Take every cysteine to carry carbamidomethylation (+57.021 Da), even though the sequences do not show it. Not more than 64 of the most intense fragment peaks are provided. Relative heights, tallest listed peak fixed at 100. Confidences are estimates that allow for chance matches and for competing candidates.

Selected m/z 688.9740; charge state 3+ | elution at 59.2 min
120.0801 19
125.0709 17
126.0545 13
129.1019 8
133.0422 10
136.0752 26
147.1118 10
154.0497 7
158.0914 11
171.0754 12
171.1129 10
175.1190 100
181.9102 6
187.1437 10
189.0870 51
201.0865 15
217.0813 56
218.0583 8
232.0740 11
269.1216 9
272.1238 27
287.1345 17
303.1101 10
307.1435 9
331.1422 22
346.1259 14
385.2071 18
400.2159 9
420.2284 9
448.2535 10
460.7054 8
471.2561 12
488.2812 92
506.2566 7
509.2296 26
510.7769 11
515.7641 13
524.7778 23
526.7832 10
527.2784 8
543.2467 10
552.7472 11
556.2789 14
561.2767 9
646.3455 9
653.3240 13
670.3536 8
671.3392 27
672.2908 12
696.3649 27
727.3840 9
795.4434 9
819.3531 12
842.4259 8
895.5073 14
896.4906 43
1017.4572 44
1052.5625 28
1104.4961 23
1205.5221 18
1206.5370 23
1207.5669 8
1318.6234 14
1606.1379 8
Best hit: SEEACAVLTSPTFEACHR, very high
Error: -1.9 ppm | Intensity explained: 43% | Backbone bonds with an ion: 11 of 17 | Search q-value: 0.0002 | Protein: von Willebrand factor (VWF, P04275) | Precursor neutral mass: 2063.900 Da
Annotation:
ion	m/z
imm. F	120.0801
imm. C(cam)	133.0422
y1-17	158.0914
y1	175.1190
a2	189.0870
b2	217.0813
y4^2	272.1238
internal ACA	303.1101
internal CAV	331.1422
b3	346.1259
y7^2	460.7054
y8^2	509.2296
y4	543.2467
y9^2	552.7472
y5	672.2908
y6	819.3531
y8	1017.4572
y9	1104.4961
y10	1205.5221
y11	1318.6234

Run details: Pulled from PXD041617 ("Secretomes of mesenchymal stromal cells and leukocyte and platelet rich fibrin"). organism=Homo sapiens. Sample details: material: L-PRF conditioned medium; extract: conditioned medium, 3 kDa ultrafiltration. Enzyme used for proteolysis: trypsin. Instrument: LTQ Orbitrap Elite (fragmentation by HCD).